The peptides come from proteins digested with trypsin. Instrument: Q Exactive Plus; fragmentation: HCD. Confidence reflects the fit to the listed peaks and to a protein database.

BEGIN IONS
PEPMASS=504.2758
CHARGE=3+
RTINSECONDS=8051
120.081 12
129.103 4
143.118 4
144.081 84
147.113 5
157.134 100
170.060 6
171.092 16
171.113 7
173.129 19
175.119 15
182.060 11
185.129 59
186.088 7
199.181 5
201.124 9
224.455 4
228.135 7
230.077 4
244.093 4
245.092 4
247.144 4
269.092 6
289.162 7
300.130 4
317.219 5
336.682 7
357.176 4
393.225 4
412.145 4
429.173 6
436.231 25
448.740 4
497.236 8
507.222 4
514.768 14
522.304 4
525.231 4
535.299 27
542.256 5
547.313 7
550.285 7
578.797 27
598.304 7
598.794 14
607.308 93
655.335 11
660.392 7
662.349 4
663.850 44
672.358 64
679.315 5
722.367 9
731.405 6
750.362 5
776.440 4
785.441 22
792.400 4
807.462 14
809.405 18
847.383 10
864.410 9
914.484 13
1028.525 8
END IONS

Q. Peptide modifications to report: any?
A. The answer is no.

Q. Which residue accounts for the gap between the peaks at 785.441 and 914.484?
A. A difference of 129.043 is observed; it matches glutamate (E), residue mass 129.043.

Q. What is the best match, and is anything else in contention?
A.
1. ALLGGANEIHVFNR, probability 0.99

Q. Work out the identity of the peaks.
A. immonium F (120.081); LG-CO internal (143.118); a2 (157.134); LG internal (171.113); y1 (175.119); b2 (185.129); AN internal (186.088); LGG internal (228.135); NE internal (244.093); VF internal (247.144); y2 (289.162); GGAN internal (300.130); y5^2 (336.682); NEI internal (357.176); y6^2 (393.225); y3 (436.231); y7-H2O^2 (448.740); y8^2 (514.768); y4 (535.299); y9^2 (550.285); y10^2 (578.797); y11-H2O^2 (598.304); y11-NH3^2 (598.794); y11^2 (607.308); y5-NH3 (655.335); y12^2 (663.850); y5 (672.358); y6 (785.441); y7 (914.484); y8 (1028.525)

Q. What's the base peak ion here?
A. m/z 157.134 corresponds to a2, i.e. the first 2 residues (AL), charge 1+, minus CO.

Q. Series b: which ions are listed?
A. b2.